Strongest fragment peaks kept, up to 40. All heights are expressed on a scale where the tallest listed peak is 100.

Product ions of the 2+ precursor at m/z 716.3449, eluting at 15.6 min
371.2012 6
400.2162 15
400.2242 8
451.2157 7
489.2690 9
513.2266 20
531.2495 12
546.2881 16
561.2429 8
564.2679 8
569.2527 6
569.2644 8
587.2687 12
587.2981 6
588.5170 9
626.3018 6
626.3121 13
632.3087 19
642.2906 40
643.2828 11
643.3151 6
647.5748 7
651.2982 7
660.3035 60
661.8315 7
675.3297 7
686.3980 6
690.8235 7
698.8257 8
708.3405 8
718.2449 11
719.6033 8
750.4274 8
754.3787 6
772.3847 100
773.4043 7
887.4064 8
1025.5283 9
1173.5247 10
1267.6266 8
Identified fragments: y4 489.2690, y5 +G 546.2881, y6 +E 675.3297, y7 +P 772.3847, b5 561.2429, b6 +V 660.3035, b12^2 643.3151, y7-H2O 754.3787, b6-H2O 642.2906, b6-NH3 643.2828, a6 632.3087, internal PEGTQL 626.3121
Candidate: EMKDGVPEGTQLQ - firm, 99%
Formula: C59H98N16O23S
Calculated monoisotopic mass: 1430.6711 Da
Precursor mass error: +2.9 ppm
Matched intensity: 55%
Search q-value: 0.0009
From protein: Y-box-binding protein 3 (Ybx3, Q9JKB3)
Position in protein: 258-270
Taxon: Mus musculus
Residues the ladder does not order: E1-G5, T10-L12

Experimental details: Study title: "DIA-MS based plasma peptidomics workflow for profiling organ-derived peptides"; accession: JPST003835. Origin (species): Mus musculus. Experimental condition: material: pancreas; extract: endogenous peptide extract. Sample preparation did not include digestion with a protease. Instrument for these spectra: timsTOF HT.